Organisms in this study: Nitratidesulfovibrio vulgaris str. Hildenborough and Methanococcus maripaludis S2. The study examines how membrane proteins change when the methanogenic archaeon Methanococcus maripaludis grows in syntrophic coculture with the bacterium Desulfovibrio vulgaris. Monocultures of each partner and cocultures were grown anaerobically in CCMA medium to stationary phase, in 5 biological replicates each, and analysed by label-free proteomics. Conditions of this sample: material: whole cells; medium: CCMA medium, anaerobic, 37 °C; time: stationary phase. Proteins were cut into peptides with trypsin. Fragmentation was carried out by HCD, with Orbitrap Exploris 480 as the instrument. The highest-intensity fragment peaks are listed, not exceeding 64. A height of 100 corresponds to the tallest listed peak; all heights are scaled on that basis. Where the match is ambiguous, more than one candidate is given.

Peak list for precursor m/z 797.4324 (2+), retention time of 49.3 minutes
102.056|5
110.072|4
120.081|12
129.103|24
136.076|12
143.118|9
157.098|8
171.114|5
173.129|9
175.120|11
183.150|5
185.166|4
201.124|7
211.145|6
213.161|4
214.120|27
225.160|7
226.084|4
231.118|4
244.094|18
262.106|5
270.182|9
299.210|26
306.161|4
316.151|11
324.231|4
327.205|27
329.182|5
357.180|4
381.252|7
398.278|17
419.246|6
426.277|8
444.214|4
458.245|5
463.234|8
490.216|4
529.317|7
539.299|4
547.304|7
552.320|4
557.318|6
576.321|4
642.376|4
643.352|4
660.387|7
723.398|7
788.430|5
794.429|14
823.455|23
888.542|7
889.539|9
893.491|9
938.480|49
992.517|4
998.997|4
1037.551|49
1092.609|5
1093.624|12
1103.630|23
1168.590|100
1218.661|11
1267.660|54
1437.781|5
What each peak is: y1 = 175.120, y2 = 306.161, y3 = 419.246, y4 = 547.304, y5 = 660.387, y6 = 823.455, y7 = 938.480, y8 = 1037.551, y9 = 1168.590, y10 = 1267.660, b2 = 157.098, b3 = 214.120, b4 = 327.205, b5 = 426.277, b6 = 557.318, b6-H2O = 539.299, a2 = 129.103, a4 = 299.210, a5 = 398.278, a6 = 529.317, precursor-H2O++ = 788.430, internal GL-CO = 143.118, internal GL = 171.114, internal LV-CO = 185.166, internal LV = 213.161, internal VM = 231.118, internal VGL = 270.182, immonium Y = 136.076
Best candidate: GVGLVMVDYLQLMR
Confidence: 0.99
PTMs: none; Theoretical neutral mass: 1592.8419 Da; Mass error: +5.3 ppm; Share of listed intensity explained: 67%; Backbone bonds with an ion: 12 of 13; Protein match: Replicative DNA helicase (dnaB, Q72DH0); Organism: Nitratidesulfovibrio vulgaris; Order not fixed by the main ion series: G1-V2